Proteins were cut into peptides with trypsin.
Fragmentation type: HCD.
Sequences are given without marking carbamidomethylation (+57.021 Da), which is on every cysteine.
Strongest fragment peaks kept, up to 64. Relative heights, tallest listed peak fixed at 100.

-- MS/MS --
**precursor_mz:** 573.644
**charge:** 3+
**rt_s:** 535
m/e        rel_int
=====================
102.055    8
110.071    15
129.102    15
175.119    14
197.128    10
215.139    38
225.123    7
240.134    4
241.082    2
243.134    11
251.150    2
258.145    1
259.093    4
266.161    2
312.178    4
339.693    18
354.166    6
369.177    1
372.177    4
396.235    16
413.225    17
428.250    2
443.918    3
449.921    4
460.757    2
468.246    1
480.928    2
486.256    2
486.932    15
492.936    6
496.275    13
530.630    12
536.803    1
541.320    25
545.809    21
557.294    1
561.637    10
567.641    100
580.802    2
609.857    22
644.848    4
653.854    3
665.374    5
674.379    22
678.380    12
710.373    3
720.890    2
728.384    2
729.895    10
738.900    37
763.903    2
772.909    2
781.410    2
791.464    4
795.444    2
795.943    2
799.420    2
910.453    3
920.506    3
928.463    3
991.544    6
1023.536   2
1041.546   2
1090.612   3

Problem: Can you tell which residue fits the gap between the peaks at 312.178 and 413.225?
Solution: Gap of 101.047 observed, consistent with residue mass 101.048 for threonine (T).

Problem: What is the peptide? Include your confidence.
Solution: ELEEKVAELHKTHR
Reliability: 99%

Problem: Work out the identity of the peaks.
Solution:
567.641,parent-H2O³⁺
215.139,a2
738.900,y12²⁺
541.320,y4
674.379,y11²⁺
609.857,y10²⁺
545.809,y9²⁺
339.693,y5²⁺
413.225,y3
396.235,y6²⁺
110.071,immonium H
175.119,y1
496.275,y8²⁺
678.380,y5
530.630,y13³⁺
243.134,b2
729.895,y12-H2O²⁺
102.055,a1
225.123,b2-H2O
991.544,y8
492.936,y12³⁺
354.166,b3-H2O
665.374,y11-H2O²⁺
644.848,b11-H2O²⁺
240.134,internal-EK-H2O
259.093,internal-EE
372.177,b3
312.178,y2
791.464,y6
449.921,y11³⁺
910.453,b8-H2O
710.373,b6-H2O
920.506,y7
1090.612,y9
928.463,b8
653.854,b11²⁺
795.943,y13²⁺ isotope
460.757,y7²⁺
1041.546,b9
781.410,b7-H2O
251.150,internal-LH
763.903,b13-H2O²⁺
1023.536,b9-H2O
728.384,b6
580.802,b10-H2O²⁺
795.444,y13²⁺
799.420,b7
241.082,internal-EE-H2O
428.250,internal-EKVA
486.256,internal-EEKV
266.161,internal-HK
772.909,b13²⁺
258.145,internal-EK
536.803,y9-H2O²⁺